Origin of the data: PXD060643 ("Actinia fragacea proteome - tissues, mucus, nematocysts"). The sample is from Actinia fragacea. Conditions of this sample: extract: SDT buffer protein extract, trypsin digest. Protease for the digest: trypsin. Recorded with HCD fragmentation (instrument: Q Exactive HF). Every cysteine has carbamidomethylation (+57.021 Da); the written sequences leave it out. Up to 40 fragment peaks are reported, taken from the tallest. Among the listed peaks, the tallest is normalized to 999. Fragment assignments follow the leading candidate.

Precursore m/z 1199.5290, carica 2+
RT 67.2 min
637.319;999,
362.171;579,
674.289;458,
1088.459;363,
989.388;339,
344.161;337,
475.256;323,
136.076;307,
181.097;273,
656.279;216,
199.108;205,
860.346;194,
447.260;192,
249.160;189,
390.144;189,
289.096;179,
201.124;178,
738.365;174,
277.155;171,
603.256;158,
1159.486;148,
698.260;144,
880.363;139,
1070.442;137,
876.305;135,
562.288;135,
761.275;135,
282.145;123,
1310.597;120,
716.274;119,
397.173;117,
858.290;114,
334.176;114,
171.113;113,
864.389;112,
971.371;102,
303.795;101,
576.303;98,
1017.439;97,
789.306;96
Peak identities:
637.319  y6
738.365  y7
1310.597  y13
716.274  b7
876.305  b8
989.388  b9
1088.459  b10
1159.486  b11
282.145  b3-H2O
397.173  b4-H2O
698.260  b7-H2O
858.290  b8-H2O
971.371  b9-H2O
1070.442  b10-H2O
201.124  a2
171.113  internal VA
181.097  internal TP-H2O
199.108  internal TP
249.160  internal YL-CO
277.155  internal YL
289.096  internal CQ
344.161  internal PTY-H2O
362.171  internal PTY
390.144  internal CQT
475.256  internal PTYL
562.288  internal PTYLS
136.076  imm Y
Candidates:
1) EVADEGDCLVAGGVCQTPTYLSG, probability 0.90
Precursor mass error: -1.2 ppm; Explained intensity: 75%; Backbone bonds with an ion: 7 of 22; Source protein: Betaine--homocysteine S-methyltransferase 1-like (LOC116294619, A0A6P8HSE7); Order not shown by the fragments: E1-D7, G12-Q16, P18-G23